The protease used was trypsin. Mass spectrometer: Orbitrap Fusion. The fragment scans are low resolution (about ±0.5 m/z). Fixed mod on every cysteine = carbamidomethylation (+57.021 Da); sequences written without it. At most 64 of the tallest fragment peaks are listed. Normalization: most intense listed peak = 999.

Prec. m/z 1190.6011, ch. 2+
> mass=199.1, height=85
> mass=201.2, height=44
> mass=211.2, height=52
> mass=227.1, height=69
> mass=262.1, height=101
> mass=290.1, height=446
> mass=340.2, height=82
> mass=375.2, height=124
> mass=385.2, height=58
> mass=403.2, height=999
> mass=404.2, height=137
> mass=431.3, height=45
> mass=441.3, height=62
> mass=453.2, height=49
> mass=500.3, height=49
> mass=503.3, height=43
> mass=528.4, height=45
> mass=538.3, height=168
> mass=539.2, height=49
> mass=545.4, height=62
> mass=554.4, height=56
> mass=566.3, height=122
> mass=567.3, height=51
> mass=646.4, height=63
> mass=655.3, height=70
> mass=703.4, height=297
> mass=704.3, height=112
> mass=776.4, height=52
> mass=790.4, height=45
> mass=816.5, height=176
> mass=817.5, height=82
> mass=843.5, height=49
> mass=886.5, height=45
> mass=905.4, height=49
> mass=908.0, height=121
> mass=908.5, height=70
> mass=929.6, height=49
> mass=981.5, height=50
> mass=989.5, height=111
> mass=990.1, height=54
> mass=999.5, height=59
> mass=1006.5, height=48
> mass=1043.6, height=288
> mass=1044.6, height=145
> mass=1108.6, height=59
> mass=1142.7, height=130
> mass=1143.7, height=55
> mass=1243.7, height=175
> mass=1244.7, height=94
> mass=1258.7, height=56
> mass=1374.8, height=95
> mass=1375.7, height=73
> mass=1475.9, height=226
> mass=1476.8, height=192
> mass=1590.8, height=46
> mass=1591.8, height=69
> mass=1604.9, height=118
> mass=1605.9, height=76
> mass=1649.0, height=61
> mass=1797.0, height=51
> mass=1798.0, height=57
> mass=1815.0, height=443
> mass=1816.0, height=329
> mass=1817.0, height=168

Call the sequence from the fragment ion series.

The neutral mass of the precursor (m/z 1190.6011, 2+) is 2379.188 Da.

Reading the y ions from the C-terminus, with water plus a proton (19.018) as the start:
y 431.3: +412.3 = a stretch of undetermined residues
y 545.4: +114.1 = N
y 646.4: +101.0 = T
y 703.4: +57.0 = G
y 816.5: +113.1 = L/I
y 929.6: +113.1 = L/I
y 1043.6: +114.0 = N
y 1142.7: +99.1 = V
y 1243.7: +101.0 = T
y 1374.8: +131.1 = M
y 1475.9: +101.1 = T
y 1604.9: +129.0 = E
y 1815.0: +210.1 = a gap that fits L/I + P (order open)
MH+ - last y ion: 565.2 = a stretch of undetermined residues

b ladder, starting at 1.007 for a proton, read from the N-terminus:
b2 290.1: +289.1 = a gap that fits C(+57.02) + E (order open)
b3 403.2: +113.1 = L/I
b4 566.3: +163.1 = Y
b6 776.4: +210.1 = a gap that fits L/I + P (order open)
b7 905.4: +129.0 = E
b8 1006.5: +101.1 = T

From these steps alone: (289.1 Da)LY(210.1 Da)ETMTVNLLGTN(412.3 Da). Read L as L or I.

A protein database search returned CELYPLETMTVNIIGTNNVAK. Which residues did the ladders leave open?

- C(+57.02)E: calculated 289.073, observed 289.1
- PL: calculated 210.137, observed 210.1
- NVAK: calculated 412.243, observed 412.3
The whole peptide comes to 2379.181 Da, against 2379.188 measured.

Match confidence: 99%
Fragment assignments: 431.3: y4 | 545.4: y5 | 646.4: y6 | 703.4: y7 | 816.5: y8 | 929.6: y9 | 1043.6: y10 | 1142.7: y11 | 1243.7: y12 | 1374.8: y13 | 1475.9: y14 | 1604.9: y15 | 1815.0: y17 | 908.0: y17++ | 989.5: y18++ | 290.1: b2 | 403.2: b3 | 566.3: b4 | 776.4: b6 | 905.4: b7 | 1006.5: b8 | 201.2: y2-NH3 | 528.4: y5-NH3 | 1797.0: y17-H2O | 385.2: b3-H2O | 262.1: a2 | 375.2: a3 | 538.3: a4 | 404.2: b3 isotope | 567.3: b4 isotope | 704.3: y7 isotope | 817.5: y8 isotope | 1044.6: y10 isotope | 1143.7: y11 isotope | 1244.7: y12 isotope | 1375.7: y13 isotope | 1476.8: y14 isotope | 1605.9: y15 isotope | 1816.0: y17 isotope